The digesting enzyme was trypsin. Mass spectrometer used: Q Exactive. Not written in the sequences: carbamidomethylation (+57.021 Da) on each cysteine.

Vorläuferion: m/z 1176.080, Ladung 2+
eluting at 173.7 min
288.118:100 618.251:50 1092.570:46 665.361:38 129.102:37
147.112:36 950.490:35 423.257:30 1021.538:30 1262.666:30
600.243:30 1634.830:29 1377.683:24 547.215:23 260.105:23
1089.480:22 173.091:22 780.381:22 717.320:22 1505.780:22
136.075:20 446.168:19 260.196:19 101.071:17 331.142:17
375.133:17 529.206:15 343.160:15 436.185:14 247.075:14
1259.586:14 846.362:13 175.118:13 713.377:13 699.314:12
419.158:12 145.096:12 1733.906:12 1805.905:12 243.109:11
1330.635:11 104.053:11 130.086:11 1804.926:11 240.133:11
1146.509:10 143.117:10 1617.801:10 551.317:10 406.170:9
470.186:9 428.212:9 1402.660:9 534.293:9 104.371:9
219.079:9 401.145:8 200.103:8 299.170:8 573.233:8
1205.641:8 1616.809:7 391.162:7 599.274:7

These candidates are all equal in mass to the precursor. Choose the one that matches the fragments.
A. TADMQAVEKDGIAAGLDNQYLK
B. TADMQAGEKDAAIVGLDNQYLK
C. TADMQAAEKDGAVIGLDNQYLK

It is A, TADMQAVEKDGIAAGLDNQYLK. Compare the matched b and y ions: 27 for A, 14 for B and 14 for C.

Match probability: 99%
Explained peaks: Q immonium at 101.071, M immonium at 104.053, y_1-H2O at 129.102, y_1-NH3 at 130.086, Y immonium at 136.075, a_2 at 145.096, y_1 at 147.112, b_2 at 173.091, int. QA at 200.103, int. DM-CO at 219.079, int. NQ at 243.109, int. DM at 247.075, int. MQ at 260.105, y_2 at 260.196, b_3 at 288.118, int. QAV at 299.170, int. MQA at 331.142, int. LDN at 343.160, int. DMQ at 375.133, a_4 at 391.162, b_4-H2O at 401.145, int. NQY at 406.170, b_4 at 419.158, y_3 at 423.257, int. QAVE at 428.212, int. ADMQ at 446.168, b_5-H2O at 529.206, y_4-NH3 at 534.293, b_5 at 547.215, y_4 at 551.317, b_6-H2O at 600.243, b_6 at 618.251, y_5 at 665.361, b_7-H2O at 699.314, b_7 at 717.320, y_6 at 780.381, b_8 at 846.362, y_8 at 950.490, y_9 at 1021.538, b_10 at 1089.480, y_10 at 1092.570, b_11 at 1146.509, y_11 at 1205.641, b_12 at 1259.586, y_12 at 1262.666, b_13 at 1330.635, y_13 at 1377.683, y_14 at 1505.780, y_15-H2O at 1616.809, y_15-NH3 at 1617.801, y_15 at 1634.830, y_16 at 1733.906, y_17 at 1804.926